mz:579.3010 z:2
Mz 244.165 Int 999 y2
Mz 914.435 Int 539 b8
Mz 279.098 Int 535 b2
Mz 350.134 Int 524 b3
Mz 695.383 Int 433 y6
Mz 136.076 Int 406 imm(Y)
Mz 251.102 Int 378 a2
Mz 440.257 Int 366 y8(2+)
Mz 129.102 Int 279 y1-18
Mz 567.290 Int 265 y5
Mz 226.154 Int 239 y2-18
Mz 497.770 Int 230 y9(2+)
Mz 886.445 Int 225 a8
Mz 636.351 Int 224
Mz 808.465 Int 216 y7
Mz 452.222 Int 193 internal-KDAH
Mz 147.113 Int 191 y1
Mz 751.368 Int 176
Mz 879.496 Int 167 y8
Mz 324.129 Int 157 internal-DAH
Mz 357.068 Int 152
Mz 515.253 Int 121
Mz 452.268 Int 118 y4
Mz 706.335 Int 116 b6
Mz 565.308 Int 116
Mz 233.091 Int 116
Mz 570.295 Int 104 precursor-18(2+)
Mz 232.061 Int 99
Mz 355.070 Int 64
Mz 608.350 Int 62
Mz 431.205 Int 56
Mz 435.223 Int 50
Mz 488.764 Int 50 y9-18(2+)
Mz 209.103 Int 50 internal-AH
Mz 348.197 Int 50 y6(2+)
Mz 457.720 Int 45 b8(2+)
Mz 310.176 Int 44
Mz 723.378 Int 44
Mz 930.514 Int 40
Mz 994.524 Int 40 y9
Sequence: YDALKDAHPK [high]
Calculated mass: 1156.5877 Da; Precursor error: -0.2 ppm; Share of listed intensity explained: 84%; Bonds covered: 8 of 9; Protein match: Ectonucleotide pyrophosphatase/phosphodiesterase family member 7 (ENPP7, Q6UWV6); Organism: Homo sapiens; Residues whose order the peaks leave open: A7-H8

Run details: The analysed material came from Homo sapiens. Ions fragmented via HCD.